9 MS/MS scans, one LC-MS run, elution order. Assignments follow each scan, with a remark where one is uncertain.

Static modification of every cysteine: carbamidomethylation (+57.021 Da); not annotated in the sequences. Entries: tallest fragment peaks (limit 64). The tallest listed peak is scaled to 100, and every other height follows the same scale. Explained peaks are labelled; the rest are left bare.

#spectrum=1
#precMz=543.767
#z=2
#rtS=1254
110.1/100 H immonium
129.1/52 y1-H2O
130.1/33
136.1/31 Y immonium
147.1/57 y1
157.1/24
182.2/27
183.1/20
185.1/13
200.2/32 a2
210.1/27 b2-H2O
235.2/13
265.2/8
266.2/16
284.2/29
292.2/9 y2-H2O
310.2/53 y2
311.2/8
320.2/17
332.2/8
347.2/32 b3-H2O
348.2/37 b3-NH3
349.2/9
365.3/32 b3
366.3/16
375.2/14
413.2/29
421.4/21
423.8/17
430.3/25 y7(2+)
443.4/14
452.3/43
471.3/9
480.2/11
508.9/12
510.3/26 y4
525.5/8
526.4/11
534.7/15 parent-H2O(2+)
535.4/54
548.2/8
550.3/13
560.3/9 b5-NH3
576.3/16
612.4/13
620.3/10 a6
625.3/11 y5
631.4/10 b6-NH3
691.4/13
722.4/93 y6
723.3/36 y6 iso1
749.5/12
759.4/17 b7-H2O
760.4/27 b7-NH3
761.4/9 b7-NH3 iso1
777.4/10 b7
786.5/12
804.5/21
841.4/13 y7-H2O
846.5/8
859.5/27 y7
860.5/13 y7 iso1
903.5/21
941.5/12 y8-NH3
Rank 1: QVHPDAEYK
Estimated confidence: 99%
Not ruled out: none
Intensity explained: 57%
Protein match: Mitochondrial intermediate peptidase, putative (Tb10.6k15.0490, Q389Z4)

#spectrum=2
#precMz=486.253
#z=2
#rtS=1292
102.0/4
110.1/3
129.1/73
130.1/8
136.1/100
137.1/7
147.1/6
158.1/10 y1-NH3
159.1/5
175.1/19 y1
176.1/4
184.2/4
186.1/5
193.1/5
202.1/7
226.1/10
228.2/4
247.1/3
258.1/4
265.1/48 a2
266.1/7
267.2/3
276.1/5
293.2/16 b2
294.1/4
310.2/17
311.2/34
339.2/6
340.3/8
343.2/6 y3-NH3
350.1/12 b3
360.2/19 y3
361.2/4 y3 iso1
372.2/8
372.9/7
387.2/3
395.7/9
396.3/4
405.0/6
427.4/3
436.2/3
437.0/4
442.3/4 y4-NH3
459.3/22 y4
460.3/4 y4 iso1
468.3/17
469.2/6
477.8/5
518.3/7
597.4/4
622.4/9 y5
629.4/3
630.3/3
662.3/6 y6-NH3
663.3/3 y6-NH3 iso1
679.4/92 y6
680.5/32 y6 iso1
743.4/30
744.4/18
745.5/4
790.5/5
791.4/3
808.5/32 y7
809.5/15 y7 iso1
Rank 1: YEGYVGKR
Estimated confidence: 99%
Not ruled out: none
Intensity explained: 42%
Protein match: Uncharacterized protein (Tb10.26.0630, Q389K6)

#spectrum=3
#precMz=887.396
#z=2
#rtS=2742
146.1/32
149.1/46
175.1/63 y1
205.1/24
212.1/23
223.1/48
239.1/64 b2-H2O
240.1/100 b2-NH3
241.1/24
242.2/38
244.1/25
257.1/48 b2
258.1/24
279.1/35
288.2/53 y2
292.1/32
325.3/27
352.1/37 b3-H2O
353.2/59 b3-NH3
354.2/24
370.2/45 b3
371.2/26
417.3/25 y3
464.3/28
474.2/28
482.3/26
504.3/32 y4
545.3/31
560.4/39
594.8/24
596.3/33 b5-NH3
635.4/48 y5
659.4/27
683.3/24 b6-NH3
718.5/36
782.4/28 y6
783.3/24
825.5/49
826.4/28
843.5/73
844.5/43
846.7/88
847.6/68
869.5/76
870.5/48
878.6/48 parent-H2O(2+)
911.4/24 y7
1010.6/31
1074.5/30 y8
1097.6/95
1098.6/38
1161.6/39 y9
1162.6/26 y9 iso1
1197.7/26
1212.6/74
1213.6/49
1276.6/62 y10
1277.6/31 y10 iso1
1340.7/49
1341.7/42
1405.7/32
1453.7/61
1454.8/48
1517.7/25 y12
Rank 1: QQLQDSYEM(+15.99)MSELR
Estimated confidence: 95%
Not ruled out: none
Intensity explained: 36%
Protein match: Uncharacterized protein (25N14.160, Q586K1)

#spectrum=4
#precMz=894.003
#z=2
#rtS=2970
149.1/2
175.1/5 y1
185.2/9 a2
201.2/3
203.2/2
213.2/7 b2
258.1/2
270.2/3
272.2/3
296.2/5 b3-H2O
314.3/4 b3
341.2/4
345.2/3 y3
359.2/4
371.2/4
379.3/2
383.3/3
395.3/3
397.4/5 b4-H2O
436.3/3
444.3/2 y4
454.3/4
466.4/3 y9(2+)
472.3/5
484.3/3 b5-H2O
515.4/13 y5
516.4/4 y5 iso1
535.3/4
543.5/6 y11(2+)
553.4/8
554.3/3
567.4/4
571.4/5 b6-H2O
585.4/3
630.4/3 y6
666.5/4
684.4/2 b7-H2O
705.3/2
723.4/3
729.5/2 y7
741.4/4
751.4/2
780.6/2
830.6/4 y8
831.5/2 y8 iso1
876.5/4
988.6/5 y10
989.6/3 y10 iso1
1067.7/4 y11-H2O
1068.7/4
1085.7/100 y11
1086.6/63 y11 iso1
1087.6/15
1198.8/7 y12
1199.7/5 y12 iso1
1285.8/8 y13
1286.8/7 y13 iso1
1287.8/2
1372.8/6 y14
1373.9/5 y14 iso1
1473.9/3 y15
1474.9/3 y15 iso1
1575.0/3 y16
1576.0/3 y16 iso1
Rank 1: LVTTSSLPGTTVDAVAVR
Estimated confidence: 99%
Not ruled out: none
Intensity explained: 74%
Protein match: Uncharacterized protein (Tb06.4M18.770, Q584S1)

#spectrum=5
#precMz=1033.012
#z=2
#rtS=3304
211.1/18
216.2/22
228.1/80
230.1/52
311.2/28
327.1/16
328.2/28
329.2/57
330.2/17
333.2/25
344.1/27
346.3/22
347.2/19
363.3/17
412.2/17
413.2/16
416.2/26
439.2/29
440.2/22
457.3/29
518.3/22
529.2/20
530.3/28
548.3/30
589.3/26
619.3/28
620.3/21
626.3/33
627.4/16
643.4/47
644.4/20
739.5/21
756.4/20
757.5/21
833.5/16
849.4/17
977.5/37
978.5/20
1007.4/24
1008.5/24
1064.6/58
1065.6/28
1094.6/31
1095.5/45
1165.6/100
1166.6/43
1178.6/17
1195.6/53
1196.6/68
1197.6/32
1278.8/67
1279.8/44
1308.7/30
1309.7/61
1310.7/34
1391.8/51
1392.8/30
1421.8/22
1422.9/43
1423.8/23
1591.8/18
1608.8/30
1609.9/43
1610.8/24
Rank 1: no peptide assigned

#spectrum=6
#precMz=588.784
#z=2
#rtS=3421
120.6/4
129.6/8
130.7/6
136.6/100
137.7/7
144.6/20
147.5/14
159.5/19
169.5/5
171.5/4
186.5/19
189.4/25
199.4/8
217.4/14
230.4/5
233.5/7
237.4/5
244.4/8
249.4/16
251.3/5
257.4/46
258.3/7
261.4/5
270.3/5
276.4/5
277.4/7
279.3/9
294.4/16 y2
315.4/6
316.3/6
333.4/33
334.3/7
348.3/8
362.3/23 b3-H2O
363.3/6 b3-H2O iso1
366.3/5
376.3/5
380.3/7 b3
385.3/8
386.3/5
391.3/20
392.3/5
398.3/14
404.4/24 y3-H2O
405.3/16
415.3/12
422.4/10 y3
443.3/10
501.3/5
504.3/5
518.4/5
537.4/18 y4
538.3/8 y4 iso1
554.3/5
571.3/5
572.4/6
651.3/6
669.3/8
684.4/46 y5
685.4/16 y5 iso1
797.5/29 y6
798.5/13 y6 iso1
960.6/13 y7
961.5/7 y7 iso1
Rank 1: DTYLFDQFK
Estimated confidence: 99%
Not ruled out: none
Intensity explained: 29%
Protein match: Uncharacterized protein (Tb08.5H5.480, Q57UJ2)

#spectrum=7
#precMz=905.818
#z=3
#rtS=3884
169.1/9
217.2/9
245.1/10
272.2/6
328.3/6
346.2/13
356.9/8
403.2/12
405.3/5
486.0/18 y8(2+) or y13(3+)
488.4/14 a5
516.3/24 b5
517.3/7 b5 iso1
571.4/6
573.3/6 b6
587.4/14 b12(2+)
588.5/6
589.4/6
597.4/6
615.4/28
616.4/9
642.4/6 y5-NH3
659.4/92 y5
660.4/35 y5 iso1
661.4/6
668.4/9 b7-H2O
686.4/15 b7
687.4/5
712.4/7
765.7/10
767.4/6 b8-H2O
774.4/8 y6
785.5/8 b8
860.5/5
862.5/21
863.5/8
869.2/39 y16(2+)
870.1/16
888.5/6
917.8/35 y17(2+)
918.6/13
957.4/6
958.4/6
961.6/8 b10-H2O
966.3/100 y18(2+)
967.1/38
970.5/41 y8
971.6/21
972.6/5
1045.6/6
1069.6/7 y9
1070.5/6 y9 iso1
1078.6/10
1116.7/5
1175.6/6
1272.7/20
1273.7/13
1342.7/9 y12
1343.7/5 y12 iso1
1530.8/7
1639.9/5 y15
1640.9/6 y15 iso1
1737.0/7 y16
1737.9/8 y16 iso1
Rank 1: AVPFTGIVPPPPSIGTDVPVDPHSYR
Estimated confidence: 99%
Not ruled out: none
Intensity explained: 59%
Protein match: Uncharacterized protein (Tb08.5H5.370, Q57UK0)

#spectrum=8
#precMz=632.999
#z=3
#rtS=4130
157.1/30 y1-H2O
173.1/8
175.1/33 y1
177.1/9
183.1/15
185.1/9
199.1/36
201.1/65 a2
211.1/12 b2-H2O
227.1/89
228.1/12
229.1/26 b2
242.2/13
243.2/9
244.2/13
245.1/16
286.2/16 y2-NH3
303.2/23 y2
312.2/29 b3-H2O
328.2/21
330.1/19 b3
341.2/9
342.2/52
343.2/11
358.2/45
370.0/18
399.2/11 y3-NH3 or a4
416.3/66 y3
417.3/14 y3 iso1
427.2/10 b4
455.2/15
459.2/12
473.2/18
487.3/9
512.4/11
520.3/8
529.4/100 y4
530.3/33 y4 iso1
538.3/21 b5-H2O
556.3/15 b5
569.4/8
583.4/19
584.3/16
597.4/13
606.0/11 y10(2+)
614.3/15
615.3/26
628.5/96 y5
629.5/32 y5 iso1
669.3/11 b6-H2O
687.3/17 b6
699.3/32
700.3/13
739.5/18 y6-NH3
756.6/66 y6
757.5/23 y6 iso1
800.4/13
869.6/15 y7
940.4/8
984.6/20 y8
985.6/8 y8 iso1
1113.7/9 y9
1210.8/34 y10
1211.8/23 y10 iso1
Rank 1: EVTPEMPEDLQVLLQR
Estimated confidence: 99%
Not ruled out: none
Intensity explained: 59%
Protein match: RNA-editing substrate-binding complex 8 protein HEAT repeats domain-containing protein (Tb10.6k15.0150, Q389W4)

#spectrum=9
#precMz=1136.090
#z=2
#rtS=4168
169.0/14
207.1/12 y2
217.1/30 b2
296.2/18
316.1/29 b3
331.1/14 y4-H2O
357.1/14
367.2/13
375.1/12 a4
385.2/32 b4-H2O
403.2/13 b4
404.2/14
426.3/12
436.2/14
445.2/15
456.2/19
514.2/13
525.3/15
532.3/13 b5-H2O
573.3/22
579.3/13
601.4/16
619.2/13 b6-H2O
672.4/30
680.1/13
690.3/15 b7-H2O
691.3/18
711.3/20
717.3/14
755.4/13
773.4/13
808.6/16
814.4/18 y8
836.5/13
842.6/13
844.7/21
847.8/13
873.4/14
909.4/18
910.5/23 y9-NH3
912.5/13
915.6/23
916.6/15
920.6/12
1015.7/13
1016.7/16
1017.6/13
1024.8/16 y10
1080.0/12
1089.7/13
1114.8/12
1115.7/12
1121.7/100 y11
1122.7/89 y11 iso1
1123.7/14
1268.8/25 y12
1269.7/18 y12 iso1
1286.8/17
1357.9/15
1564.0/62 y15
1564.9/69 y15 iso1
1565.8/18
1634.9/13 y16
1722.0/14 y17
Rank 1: SEVSFSAPVVFPPLHQVTAATS
Estimated confidence: 99%
Not ruled out: none
Intensity explained: 49%
Protein match: Uncharacterized protein (Tb09.211.2670, Q38DN7)

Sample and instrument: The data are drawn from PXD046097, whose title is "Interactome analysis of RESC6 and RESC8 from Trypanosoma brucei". The sample was sourced from Trypanosoma brucei. Proteolysis was carried out with trypsin. Instrument: Orbitrap Fusion Lumos; fragmentation: HCD. Fragment m/z values are accurate only to about 0.5.